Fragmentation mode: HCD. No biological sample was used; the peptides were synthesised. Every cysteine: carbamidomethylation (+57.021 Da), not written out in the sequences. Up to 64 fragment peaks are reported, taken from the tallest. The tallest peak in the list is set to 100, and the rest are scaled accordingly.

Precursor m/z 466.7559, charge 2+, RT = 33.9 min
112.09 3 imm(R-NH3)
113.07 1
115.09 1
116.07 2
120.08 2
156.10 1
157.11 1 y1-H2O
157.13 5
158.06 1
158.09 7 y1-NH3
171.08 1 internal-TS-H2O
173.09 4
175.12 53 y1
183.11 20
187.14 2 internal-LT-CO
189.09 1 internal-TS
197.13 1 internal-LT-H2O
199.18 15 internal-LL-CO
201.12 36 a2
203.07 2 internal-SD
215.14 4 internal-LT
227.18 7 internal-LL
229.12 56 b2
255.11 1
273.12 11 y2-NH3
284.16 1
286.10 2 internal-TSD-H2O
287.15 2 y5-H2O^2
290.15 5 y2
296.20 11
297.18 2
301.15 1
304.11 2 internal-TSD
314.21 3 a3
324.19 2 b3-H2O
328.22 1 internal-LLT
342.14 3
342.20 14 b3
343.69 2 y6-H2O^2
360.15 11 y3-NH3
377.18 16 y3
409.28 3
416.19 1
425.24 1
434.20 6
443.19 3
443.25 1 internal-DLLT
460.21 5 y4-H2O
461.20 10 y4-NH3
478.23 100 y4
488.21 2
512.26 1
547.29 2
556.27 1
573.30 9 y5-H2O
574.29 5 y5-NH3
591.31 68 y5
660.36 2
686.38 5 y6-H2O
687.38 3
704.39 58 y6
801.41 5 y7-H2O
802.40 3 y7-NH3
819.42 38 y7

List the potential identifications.
1) LDLLTSDR (near certain, 99%)

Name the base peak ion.
m/z 478.23 is labelled y4, which refers to the last 4 residues (TSDR), charge 1+.

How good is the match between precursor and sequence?
The deviation from the calculated m/z of 466.7560 is -0.2 ppm.

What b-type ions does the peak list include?
b2 and b3.